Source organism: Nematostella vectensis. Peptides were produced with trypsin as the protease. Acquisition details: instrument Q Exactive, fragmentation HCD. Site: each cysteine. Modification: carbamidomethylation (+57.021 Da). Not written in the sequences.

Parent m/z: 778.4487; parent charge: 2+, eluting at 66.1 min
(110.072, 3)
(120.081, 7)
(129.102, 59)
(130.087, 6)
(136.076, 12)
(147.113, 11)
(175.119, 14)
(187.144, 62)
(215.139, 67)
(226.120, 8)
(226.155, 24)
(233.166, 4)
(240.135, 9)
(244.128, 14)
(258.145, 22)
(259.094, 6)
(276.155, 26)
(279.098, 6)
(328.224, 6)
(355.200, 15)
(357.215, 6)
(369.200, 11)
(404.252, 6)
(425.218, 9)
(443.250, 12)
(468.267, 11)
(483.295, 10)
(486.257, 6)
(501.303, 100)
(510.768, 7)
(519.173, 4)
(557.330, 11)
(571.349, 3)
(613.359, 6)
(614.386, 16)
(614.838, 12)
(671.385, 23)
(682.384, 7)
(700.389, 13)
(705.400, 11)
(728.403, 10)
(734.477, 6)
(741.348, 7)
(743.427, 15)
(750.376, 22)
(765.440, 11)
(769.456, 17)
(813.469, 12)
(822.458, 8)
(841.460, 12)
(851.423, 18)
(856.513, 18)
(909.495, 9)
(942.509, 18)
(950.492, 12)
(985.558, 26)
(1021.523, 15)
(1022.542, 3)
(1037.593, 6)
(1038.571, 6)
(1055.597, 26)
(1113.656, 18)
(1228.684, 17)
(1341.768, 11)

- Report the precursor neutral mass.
  1554.883 Da, where the mass equals 2 times (m/z − 1.00728).

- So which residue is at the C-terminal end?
  K (lysine).

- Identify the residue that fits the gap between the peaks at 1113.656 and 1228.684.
  Gap of 115.028 observed, consistent with residue mass 115.027 for aspartate (D).

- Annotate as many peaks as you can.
  147.113 y_1
276.155 y_2
404.252 y_3
501.303 y_4
614.386 y_5
743.427 y_6
856.513 y_7
985.558 y_8
1113.656 y_9
557.330 y_9++
1228.684 y_10
614.838 y_10++
1341.768 y_11
671.385 y_11++
215.139 b_2
328.224 b_3
443.250 b_4
571.349 b_5
700.389 b_6
813.469 b_7
942.509 b_8
1055.597 b_9
705.400 b_12++
129.102 y_1-H2O
130.087 y_1-NH3
258.145 y_2-H2O
483.295 y_4-H2O
682.384 b_6-H2O
1037.593 b_9-H2O
1038.571 b_9-NH3
187.144 a_2
769.456 parent-H2O++
226.155 internal-PK
244.128 internal-DK
355.200 internal-PKE
357.215 internal-LDK
486.257 internal-LDKE

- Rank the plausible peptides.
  {"TLLDKEIEIPKEK": "99%"}

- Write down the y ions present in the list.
  y1, y2, y3, y4, y5, y6, y7, y8, y9, y10 and y11.